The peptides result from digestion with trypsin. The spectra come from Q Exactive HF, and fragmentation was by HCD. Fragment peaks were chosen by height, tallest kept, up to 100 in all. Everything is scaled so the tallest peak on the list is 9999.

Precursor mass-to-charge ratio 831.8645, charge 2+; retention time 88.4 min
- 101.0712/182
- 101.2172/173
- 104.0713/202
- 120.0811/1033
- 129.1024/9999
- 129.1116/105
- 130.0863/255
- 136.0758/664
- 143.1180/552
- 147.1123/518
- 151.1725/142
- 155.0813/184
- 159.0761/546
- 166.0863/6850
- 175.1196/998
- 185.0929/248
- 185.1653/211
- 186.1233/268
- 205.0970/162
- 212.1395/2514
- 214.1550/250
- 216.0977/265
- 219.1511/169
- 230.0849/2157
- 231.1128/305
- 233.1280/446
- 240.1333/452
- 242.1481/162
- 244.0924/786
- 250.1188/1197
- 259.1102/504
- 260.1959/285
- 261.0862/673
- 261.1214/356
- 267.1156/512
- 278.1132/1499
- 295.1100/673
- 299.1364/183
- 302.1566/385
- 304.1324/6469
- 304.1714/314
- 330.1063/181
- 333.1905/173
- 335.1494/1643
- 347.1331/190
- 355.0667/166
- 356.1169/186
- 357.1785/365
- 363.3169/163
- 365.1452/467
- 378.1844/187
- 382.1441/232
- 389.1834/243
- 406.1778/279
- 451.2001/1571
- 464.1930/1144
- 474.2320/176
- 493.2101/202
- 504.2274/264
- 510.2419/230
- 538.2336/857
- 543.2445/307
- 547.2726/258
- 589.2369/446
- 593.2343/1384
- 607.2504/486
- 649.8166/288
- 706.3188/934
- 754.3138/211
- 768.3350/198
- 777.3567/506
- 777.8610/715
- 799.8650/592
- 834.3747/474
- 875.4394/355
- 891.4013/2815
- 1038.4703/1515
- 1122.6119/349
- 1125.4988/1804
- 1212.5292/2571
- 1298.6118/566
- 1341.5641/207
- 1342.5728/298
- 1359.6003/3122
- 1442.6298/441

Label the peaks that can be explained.
101.0712: Q immonium | 120.0811: F immonium | 129.1024: a1+ | 175.1196: y1+ | 205.0970: internal FG | 214.1550: internal QI-CO | 240.1333: b2-CH4SO+ | 242.1481: internal QI | 267.1156: internal M(+15.99)F-CO | 295.1100: internal M(+15.99)F | 304.1324: b2+ | 335.1494: y2+ | 382.1441: internal M(+15.99)FS | 451.2001: b3+ | 464.1930: y3+ | 474.2320: b4-CH4SO+ | 510.2419: a4+ | 538.2336: b4+ | 593.2343: y4+ | 607.2504: b5-H2O+ | 706.3188: y5+ | 799.8650: precursor-CH4SO++ | 834.3747: y6+ | 891.4013: y7+ | 1038.4703: y8+ | 1125.4988: y9+ | 1212.5292: y10+ | 1342.5728: y11-NH3+ | 1359.6003: y11+ | 1442.6298: y12-CH4SO+

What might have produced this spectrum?
(+57.02)-VM(+15.99)FSSFGQIEEC(+57.02)R
Match confidence: strong, 90%